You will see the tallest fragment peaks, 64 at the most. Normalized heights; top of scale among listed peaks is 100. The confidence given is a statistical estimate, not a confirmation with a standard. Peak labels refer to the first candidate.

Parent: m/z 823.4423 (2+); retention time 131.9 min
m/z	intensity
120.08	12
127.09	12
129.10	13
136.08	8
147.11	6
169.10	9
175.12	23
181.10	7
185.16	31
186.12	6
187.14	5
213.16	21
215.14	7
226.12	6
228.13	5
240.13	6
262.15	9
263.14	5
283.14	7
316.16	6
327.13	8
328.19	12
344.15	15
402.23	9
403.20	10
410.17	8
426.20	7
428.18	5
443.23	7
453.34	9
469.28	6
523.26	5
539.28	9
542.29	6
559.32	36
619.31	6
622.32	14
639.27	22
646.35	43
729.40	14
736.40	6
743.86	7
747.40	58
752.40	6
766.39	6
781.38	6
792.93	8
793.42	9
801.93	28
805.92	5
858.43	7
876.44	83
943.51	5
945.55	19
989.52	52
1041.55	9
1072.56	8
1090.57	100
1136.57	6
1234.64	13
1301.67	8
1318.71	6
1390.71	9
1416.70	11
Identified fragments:
y1 +R: 175.12
y2 +S: 262.15
y5 +PSL: 559.32
y6 +S: 646.35
y7 +T: 747.40
y8 +E: 876.44
y9 +I: 989.52
y10 +T: 1090.57
b2 +VL: 213.16
b3 +D: 328.19
y5-NH3: 542.29
y8-H2O: 858.43
y10-H2O: 1072.56
y12-NH3: 1301.67
y13-NH3: 1416.70
b5-NH3: 539.28
a2: 185.16
int. TI-CO: 187.14
int. TI: 215.14
int. DGK(carb): 344.15
Shortlist:
1. VLDGK(carb)TIETSPSLSR (confidence 50%)
2. (carb)-VLDGKTIETSPSLSR (confidence 50%)
Protein's organism: Homo sapiens | Measured neutral mass: 1644.870 Da

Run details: The material is from Homo sapiens. Experimental condition: strain: LoVo. The sample was digested using trypsin. Spectra were acquired by HCD fragmentation.